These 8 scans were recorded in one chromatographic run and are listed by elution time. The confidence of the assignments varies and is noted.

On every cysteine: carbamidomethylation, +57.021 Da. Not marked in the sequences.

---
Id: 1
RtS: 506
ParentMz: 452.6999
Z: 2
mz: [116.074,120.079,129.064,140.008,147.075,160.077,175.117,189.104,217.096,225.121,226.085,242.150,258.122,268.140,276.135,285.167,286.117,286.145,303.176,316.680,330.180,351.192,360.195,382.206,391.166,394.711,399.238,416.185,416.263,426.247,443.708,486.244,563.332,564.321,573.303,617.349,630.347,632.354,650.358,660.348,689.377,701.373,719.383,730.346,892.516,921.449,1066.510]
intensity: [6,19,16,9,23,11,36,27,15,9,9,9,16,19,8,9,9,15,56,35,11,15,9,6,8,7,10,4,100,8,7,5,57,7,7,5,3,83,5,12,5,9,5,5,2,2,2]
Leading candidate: SSS[Phospho]FLQR (tentative); else SS[Phospho]SFLQR (tentative)
Same sequence; the site is what is uncertain.
Annotation for the first candidate: imm F 120.079, a2 147.075, y1 175.117, internal-LQ 242.150, y2-H2O 285.167, y2 303.176, y5-H3PO4 2+ 316.680, y6-H3PO4 2+ 360.195, b4-H3PO4 391.166, y3-NH3 399.238, y3 416.263, y4 563.332, y5-H3PO4 632.354, y6-H3PO4 719.383

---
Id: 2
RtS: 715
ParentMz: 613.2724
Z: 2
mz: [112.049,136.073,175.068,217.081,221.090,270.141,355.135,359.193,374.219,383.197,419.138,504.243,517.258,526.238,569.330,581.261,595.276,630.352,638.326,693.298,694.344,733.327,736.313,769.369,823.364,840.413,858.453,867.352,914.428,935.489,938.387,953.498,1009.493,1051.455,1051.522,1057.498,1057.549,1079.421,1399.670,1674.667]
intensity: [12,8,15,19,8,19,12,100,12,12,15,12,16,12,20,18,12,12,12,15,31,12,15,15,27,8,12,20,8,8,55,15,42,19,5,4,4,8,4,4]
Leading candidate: SSLDSS[Phospho]PIPDK (fairly confident); else SSLDS[Phospho]SPIPDK (doubtful)
Same sequence; the site is what is uncertain.
Modifications: phosphorylation on S6 | Calculated monoisotopic mass: 1224.5275 Da | Intensity explained: 50% | Cleavages seen: 6 of 10
Annotation for the first candidate: b2 175.068, b3-H2O 270.141, y3 359.193, y9 2+ 526.238, y5 569.330, b8-H3PO4 769.369, y7 823.364, y8-H3PO4 840.413, b8 867.352, y8 938.387, y9-H3PO4 953.498, y9 1051.455, b10 1079.421

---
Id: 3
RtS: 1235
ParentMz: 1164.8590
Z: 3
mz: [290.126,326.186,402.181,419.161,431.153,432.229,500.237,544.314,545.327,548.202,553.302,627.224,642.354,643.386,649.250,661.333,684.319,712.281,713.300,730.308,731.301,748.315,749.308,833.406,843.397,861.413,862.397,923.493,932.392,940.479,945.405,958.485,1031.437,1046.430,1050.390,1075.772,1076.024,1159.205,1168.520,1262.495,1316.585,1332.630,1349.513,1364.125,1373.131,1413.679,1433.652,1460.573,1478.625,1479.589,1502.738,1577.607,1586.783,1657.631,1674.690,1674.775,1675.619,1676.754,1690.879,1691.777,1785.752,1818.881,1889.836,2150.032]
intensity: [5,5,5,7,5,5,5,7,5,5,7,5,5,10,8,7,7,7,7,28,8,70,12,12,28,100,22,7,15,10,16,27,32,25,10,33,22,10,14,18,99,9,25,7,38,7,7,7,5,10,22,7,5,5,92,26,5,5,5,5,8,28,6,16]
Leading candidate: AM[Oxidation]AEETVLPSLSSVATSQPVESSENGFTSES[Phospho]PK (leaning); else AM[Oxidation]AEETVLPSLSSVATSQPVESSENGFTS[Phospho]ESPK (doubtful); else AM[Oxidation]AEETVLPSLSSVATSQPVESSENGFT[Phospho]SESPK (doubtful)
Same sequence; the site is what is uncertain.
Annotation for the first candidate: b4 419.161, internal-PVESS 500.237, b5 548.202, b6 649.250, b7-CH4SO 684.319, b7-H2O 730.308, b7 748.315, a8 833.406, b8-H2O 843.397, b8 861.413, y17 2+ 945.405, y19 2+ 1031.437, y9 1046.430, y11 1262.495, y25 2+ 1316.585, b13 1332.630, y12 1349.513, y26-H2O 2+ 1364.125, y26 2+ 1373.131, b14-H2O 1413.679, y13-H2O 1460.573, b15 1502.738, y15 1674.690, b18 1818.881

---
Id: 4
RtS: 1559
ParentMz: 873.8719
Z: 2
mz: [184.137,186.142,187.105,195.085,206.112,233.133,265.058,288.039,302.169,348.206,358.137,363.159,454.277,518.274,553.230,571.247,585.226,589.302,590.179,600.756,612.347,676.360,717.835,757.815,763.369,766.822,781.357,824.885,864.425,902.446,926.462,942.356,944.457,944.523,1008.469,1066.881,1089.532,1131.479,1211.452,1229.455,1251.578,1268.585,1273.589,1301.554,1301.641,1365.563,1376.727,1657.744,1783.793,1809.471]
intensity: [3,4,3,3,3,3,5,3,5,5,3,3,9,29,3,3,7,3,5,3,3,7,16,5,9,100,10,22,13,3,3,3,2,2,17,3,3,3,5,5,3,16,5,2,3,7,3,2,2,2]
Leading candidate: DVPS[Phospho]PYGSTSSAPVM[Oxidation]R (fairly confident)
Modifications: phosphorylation on S4 and oxidation on M15 | Calculated monoisotopic mass: 1745.7332 Da | Intensity explained: 66% | Cleavages seen: 7 of 15
Annotation: a2 187.105, internal-PS[Phospho] 265.058, y4 518.274, y5 589.302, y14-H3PO4 2+ 717.835, y14-H2O 2+ 757.815, y7 763.369, y14 2+ 766.822, precursor-H3PO4 2+ 824.885, y8 864.425, y10 1008.469, b12-H3PO4 1131.479, b12-H2O 1211.452, b12 1229.455, y12-NH3 1251.578, y12 1268.585

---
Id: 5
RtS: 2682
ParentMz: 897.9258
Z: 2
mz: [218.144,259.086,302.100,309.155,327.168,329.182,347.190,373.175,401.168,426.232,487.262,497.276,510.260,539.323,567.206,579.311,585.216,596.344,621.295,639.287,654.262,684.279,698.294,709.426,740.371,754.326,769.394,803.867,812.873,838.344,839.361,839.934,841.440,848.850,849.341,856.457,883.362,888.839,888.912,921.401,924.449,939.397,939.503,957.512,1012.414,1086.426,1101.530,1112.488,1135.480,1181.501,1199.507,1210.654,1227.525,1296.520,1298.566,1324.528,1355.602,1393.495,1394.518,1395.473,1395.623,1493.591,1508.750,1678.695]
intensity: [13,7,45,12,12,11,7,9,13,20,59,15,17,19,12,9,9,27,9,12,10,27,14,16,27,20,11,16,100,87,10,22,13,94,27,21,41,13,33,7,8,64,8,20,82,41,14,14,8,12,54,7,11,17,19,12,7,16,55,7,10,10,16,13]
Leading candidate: VAPTQVLM[Oxidation]TPSS[Phospho]PQSR (fairly confident)
Modifications: oxidation on M8 and phosphorylation on S12 | Calculated monoisotopic mass: 1793.8383 Da | Intensity explained: 48% | Cleavages seen: 8 of 15
Annotation: internal-PTQ-H2O 309.155, internal-PTQ 327.168, internal-TQV 329.182, internal-PTQV 426.232, y4 487.262, b5 497.276, b6-NH3 579.311, b6 596.344, y5 654.262, b7 709.426, y7-H3PO4 740.371, y14-H2O 2+ 803.867, y14 2+ 812.873, y7 838.344, b8 856.457, precursor-H2O 2+ 888.912, y8 939.397, b9-H2O 939.503, b9 957.512, y9 1086.426, y10-H3PO4 1101.530, y10-H2O 1181.501, y10 1199.507, y11 1298.566

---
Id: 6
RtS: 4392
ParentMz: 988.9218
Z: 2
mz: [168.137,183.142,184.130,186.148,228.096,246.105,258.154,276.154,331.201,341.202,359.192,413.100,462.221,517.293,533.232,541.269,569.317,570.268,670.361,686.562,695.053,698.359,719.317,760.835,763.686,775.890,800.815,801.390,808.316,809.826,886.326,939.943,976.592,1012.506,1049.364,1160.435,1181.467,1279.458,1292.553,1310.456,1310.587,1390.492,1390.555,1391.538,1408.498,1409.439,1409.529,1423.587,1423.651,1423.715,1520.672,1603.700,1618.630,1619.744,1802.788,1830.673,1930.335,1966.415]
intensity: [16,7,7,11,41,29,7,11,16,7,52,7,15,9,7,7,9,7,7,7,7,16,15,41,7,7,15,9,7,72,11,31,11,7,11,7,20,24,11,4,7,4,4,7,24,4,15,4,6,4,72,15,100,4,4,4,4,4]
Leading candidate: SSALPIETEYS[Phospho]GEAGEEK (confident)
Modifications: phosphorylation on S11 | Calculated monoisotopic mass: 1975.8300 Da | Intensity explained: 71% | Cleavages seen: 10 of 17
Annotation: b3-H2O 228.096, b3 246.105, y2 276.154, b4 359.192, y4 462.221, b6 569.317, b7 698.359, y7 719.317, y14-H3PO4 2+ 760.835, y14-H2O 2+ 800.815, y14 2+ 809.826, y8 886.326, precursor-H3PO4 2+ 939.943, y9 1049.364, y10-H2O 1160.435, y11-H3PO4 1181.467, y11 1279.458, y12-H2O 1390.492, y12 1408.498, y13-H3PO4 1423.587, y14-H3PO4 1520.672, b16-H3PO4 1603.700, y14 1618.630, y16 1802.788

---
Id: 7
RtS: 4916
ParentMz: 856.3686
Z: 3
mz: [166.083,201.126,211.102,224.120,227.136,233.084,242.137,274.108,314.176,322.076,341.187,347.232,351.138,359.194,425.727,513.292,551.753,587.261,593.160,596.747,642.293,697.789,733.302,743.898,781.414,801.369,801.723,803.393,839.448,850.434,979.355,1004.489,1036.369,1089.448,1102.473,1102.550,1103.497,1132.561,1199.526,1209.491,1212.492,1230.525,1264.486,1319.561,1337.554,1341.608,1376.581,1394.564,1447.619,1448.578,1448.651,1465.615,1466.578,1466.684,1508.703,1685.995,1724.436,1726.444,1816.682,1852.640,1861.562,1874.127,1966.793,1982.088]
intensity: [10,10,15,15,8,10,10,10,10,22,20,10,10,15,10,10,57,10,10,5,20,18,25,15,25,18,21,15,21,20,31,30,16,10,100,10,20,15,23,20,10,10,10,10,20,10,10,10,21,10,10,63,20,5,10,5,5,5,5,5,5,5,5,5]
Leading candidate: LSGTPGM[Oxidation]TM[Oxidation]DWQGAPGS[Phospho]PSSYTVK (fairly confident)
Modifications: oxidation on M7, oxidation on M9 and phosphorylation on S17 | Calculated monoisotopic mass: 2566.0757 Da | Intensity explained: 50% | Cleavages seen: 8 of 23
Annotation: b2 201.126, b4-H2O 341.187, y3 347.232, b4 359.194, y8-H3PO4 2+ 425.727, y10 2+ 551.753, y11 2+ 587.261, b7-H2O 642.293, y7 781.414, y8-H3PO4 850.434, y10-H3PO4 1004.489, y10 1102.473, y12-H3PO4 1132.561, b11 1209.491, y12 1230.525, b12-H2O 1319.561, b12 1337.554, b13-H2O 1376.581, b13 1394.564, b14-H2O 1447.619, b14-NH3 1448.578, b14 1465.615

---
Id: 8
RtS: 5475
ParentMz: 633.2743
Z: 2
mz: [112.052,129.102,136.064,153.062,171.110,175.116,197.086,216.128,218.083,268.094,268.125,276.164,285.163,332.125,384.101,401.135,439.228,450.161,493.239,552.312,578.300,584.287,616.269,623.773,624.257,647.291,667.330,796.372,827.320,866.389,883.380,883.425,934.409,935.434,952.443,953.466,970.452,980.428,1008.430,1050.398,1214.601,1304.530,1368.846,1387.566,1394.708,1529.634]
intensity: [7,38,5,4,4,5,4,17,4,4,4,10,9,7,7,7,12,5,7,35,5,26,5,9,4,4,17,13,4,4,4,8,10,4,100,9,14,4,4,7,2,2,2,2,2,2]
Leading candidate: SKS[Phospho]SEDIYTR (leaning); else SKSS[Phospho]EDIYTR (doubtful); else S[Phospho]KSSEDIYTR (doubtful)
Same sequence; the site is what is uncertain.
Annotation for the first candidate: y1 175.116, b2 216.128, y2 276.164, y3 439.228, y4 552.312, precursor-H3PO4 2+ 584.287, b6-H3PO4 616.269, precursor-H2O 2+ 624.257, y5 667.330, y6 796.372, b7 827.320, y7-NH3 866.389, y7 883.425, y8-H3PO4 952.443, y8 1050.398

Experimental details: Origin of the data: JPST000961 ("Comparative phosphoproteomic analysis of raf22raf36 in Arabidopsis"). Taxon: Arabidopsis thaliana. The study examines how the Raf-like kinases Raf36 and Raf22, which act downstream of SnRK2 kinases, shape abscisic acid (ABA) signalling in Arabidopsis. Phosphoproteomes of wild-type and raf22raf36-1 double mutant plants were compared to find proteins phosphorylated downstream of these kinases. The peptides come from proteins digested with trypsin. Acquisition was done on TripleTOF 5600.